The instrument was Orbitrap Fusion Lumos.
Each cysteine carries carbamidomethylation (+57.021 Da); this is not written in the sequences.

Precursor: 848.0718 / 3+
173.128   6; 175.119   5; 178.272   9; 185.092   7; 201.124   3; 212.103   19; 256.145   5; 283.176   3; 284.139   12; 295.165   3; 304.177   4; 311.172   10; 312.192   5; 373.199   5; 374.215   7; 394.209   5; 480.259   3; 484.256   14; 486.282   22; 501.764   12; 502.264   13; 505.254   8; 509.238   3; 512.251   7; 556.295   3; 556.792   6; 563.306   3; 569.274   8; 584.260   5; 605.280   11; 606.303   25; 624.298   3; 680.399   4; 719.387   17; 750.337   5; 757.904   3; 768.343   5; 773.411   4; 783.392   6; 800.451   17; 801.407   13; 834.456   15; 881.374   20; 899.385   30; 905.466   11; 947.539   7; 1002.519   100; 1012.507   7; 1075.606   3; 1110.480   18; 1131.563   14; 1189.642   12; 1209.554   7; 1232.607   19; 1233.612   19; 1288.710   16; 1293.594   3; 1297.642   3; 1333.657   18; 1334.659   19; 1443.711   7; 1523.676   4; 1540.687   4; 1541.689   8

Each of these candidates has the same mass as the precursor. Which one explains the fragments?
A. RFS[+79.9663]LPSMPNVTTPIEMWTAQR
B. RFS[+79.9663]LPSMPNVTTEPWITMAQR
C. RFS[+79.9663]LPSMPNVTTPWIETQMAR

B, sequence RFS[+79.9663]LPSMPNVTTEPWITMAQR.

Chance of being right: 99%
Explained peaks:
| m/z | ion |
|---|---|
| 1002.519 | y8 |
| 899.385 | b7 |
| 606.303 | y5 |
| 486.282 | b4-H3PO4 |
| 881.374 | b7-H2O |
| 1233.612 | y10 13C |
| 212.103 | int(PN) |
| 1334.659 | y11 13C |
| 1232.607 | y10 |
| 1110.480 | b9 |
| 1333.657 | y11 |
| 719.387 | y6 |
| 1131.563 | y9 |
| 801.407 | b7-H3PO4 |
| 502.264 | y8 2+ 13C |
| 284.139 | int(PW) |
| 501.764 | y8 2+ |
| 905.466 | y7 |
| 605.280 | b10 2+ |
| 311.172 | int(PNV) |
| 505.254 | y4 |
| 374.215 | y3 |
| 185.092 | int(PS) |
| 1012.507 | b9-H3PO4 |
| 1209.554 | b10 |
| 173.128 | int(VT-CO) |
| 373.199 | b3-H3PO4 |
| 750.337 | b6-H2O |
| 175.119 | y1 |
| 256.145 | int(PW-CO) |
| 584.260 | b4 |
| 768.343 | b6 |
| 1540.687 | b13 |
| 304.177 | b2 |
| 201.124 | int(VT) |
| 556.295 | b10-H3PO4 2+ |